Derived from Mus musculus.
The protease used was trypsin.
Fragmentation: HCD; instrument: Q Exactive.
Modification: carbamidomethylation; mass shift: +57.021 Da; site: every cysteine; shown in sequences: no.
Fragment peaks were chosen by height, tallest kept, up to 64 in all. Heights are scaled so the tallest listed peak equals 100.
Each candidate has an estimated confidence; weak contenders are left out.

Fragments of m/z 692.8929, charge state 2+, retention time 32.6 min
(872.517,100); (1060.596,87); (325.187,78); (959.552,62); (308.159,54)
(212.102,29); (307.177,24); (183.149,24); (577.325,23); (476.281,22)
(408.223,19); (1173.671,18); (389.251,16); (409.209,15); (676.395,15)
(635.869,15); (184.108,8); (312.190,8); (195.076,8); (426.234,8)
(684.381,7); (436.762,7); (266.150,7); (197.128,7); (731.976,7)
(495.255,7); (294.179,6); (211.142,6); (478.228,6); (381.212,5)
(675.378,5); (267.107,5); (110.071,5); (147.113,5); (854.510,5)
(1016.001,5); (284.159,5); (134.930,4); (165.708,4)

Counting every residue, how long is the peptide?
Peptide length = 12 residues.

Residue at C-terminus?
That is lysine (K).

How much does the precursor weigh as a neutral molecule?
1383.771 Da, from (m/z − 1.00728) × 2.

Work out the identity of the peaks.
| m/z | ion |
|---|---|
| 872.52 | y7 |
| 1060.60 | y9 |
| 325.19 | b3 |
| 959.55 | y8 |
| 308.16 | b3-NH3 |
| 212.10 | b2 |
| 307.18 | b3-H2O |
| 183.15 | int PI-CO |
| 577.33 | y4 |
| 476.28 | y3 |
| 408.22 | b4-H2O |
| 1173.67 | y10 |
| 389.25 | y2 |
| 409.21 | b4-NH3 |
| 676.40 | y5 |
| 635.87 | y11²⁺ |
| 184.11 | a2 |
| 312.19 | int PIT |
| 195.08 | b2-NH3 |
| 426.23 | b4 |
| 684.38 | p-NH3²⁺ |
| 436.76 | y7²⁺ |
| 266.15 | int SPV-H2O |
| 197.13 | int PV |
| 495.26 | b5-H2O |
| 294.18 | int PIT-H2O |
| 211.14 | int PI |
| 147.11 | y1 |
| 854.51 | y7-H2O |
| 284.16 | int SPV |

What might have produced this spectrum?
NPITSPVVTSK(gg)K - almost certain

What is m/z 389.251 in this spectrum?
The peak at m/z 389.251 is assigned to y2, which represents the last 2 residues (KK), charge 1+.

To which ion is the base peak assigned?
m/z 872.517 is assigned as y7, that is, the last 7 residues (PVVTSKK), charge 1+.